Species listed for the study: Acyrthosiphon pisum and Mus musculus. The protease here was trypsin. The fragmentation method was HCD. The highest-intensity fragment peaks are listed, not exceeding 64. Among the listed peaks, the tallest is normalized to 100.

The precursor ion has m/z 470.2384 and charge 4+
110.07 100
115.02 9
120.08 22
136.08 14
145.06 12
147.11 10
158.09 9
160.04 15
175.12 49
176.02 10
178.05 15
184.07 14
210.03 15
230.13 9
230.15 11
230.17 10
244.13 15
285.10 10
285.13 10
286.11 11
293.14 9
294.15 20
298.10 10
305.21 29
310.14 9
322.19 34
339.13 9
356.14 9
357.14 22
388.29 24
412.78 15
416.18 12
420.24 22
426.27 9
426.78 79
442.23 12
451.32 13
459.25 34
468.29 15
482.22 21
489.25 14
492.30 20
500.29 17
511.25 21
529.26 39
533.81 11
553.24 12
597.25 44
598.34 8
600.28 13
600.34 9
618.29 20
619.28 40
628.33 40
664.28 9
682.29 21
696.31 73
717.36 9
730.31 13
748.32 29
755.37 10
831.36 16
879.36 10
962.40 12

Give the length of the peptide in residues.
Number of residues: 9.

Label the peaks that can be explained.
110.07,imm H
120.08,imm F
158.09,y1-NH3
175.12,y1
230.13,y3²⁺
305.21,intact tag
310.14,y4²⁺
322.19,y2
420.24,b1
426.78,b2²⁺
459.25,y3
500.29,b3²⁺
619.28,y4
730.31,y5-H2O
748.32,y5
879.36,y6
962.40,y7-CH4SO

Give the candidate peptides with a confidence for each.
  [TMTpro]-DK[TMTpro]M[Oxidation]MEC[Carbamidomethyl]HFR, 95%